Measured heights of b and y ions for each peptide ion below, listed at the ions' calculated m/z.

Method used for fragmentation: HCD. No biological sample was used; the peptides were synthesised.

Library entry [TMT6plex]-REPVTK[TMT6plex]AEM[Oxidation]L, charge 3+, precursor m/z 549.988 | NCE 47
(132.102,410) (y1)
(193.639,999) (b1++)
(258.161,629) (b2++)
(279.137,70) (y2)
(306.687,210) (b3++)
(356.221,170) (b4++)
(386.271,579) (b1)
(406.745,140) (b5++)
(515.314,370) (b2)
(585.374,300) (b6++)
(612.367,300) (b3)
(620.893,160) (b7++)
(685.414,170) (b8++)
(711.435,110) (b4)
(812.483,270) (b5)

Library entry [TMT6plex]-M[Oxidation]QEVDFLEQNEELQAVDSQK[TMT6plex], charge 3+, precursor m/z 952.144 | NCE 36
(376.276,768) (y1)
(504.334,154) (y2)
(591.366,615) (y3)
(634.307,154) (b3)
(706.393,999) (y4)
(733.375,230) (b4)
(805.462,615) (y5)
(848.402,615) (b5)
(876.499,653) (y6)
(995.471,922) (b6)
(1004.557,230) (y7)
(1108.555,230) (b7)
(1117.641,154) (y8)
(1237.597,538) (b8)
(1246.684,154) (y9)
(1365.656,154) (b9)

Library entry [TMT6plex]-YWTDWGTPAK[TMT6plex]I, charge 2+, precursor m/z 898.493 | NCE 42
(393.234,999) (b1)
(489.360,240) (y2)
(560.397,80) (y3)
(579.313,300) (b2)
(657.450,769) (y4)
(680.361,120) (b3)
(758.497,90) (y5)
(795.387,759) (b4)
(815.519,130) (y6)
(981.467,70) (b5)
(1001.598,90) (y7)
(1038.488,150) (b6)
(1116.625,20) (y8)
(1139.536,70) (b7)
(1217.673,10) (y9)
(1307.626,10) (b9)

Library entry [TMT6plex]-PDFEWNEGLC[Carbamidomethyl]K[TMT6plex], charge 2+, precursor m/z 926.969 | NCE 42
(327.223,40) (b1)
(376.276,350) (y1)
(442.250,999) (b2)
(536.306,270) (y2)
(589.318,220) (b3)
(649.390,100) (y3)
(706.412,200) (y4)
(718.361,410) (b4)
(835.455,90) (y5)
(904.440,100) (b5)
(949.497,80) (y6)
(1018.483,90) (b6)
(1135.577,40) (y7)
(1147.526,50) (b7)
(1204.547,50) (b8)

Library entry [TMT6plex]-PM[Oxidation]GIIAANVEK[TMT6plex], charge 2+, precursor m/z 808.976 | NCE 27
(327.223,30) (b1)
(376.276,999) (y1)
(474.258,130) (b2)
(505.318,360) (y2)
(531.280,130) (b3)
(604.387,160) (y3)
(644.364,360) (b4)
(718.430,240) (y4)
(757.448,320) (b5)
(789.467,420) (y5)
(828.485,260) (b6)
(860.504,509) (y6)
(899.522,120) (b7)
(973.588,430) (y7)
(1013.565,100) (b8)
(1112.634,80) (b9)
(1143.693,170) (y9)
(1241.676,150) (b10)

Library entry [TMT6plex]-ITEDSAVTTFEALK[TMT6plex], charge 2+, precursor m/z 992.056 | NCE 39
(343.254,709) (b1)
(376.276,999) (y1)
(444.302,270) (b2)
(489.360,440) (y2)
(560.397,579) (y3)
(573.345,250) (b3)
(688.371,889) (b4)
(689.440,150) (y4)
(775.404,370) (b5)
(836.508,200) (y5)
(846.441,609) (b6)
(937.556,180) (y6)
(945.509,460) (b7)
(1038.603,290) (y7)
(1046.557,170) (b8)
(1137.672,110) (y8)
(1147.604,80) (b9)
(1208.709,60) (y9)
(1294.673,40) (b10)
(1295.741,180) (y10)
(1410.768,50) (y11)
(1423.715,120) (b11)
(1494.753,50) (b12)
(1539.810,20) (y12)
(1607.837,20) (b13)
(1640.858,40) (y13)

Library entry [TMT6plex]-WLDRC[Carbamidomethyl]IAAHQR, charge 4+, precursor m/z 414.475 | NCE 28
(175.119,330) (y1)
(220.622,659) (y3++)
(256.140,100) (y4++)
(291.659,50) (y5++)
(303.178,899) (y2)
(337.847,110) (y8+++)
(348.201,20) (y6++)
(400.734,330) (b4++)
(413.884,10) (y10+++)
(416.250,280) (b1)
(428.216,30) (y7++)
(440.236,729) (y3)
(451.575,20) (b9+++)
(480.750,689) (b5++)
(506.267,50) (y8++)
(511.274,509) (y4)
(529.334,120) (b2)
(537.292,589) (b6++)
(563.780,80) (y9++)
(572.810,999) (b7++)
(582.311,260) (y5)
(608.329,699) (b8++)
(620.322,280) (y10++)
(644.361,220) (b3)
(676.858,40) (b9++)
(695.395,30) (y6)
(855.425,20) (y7)
(960.492,20) (b5)
(1073.576,10) (b6)
(1144.614,30) (b7)
(1215.651,10) (b8)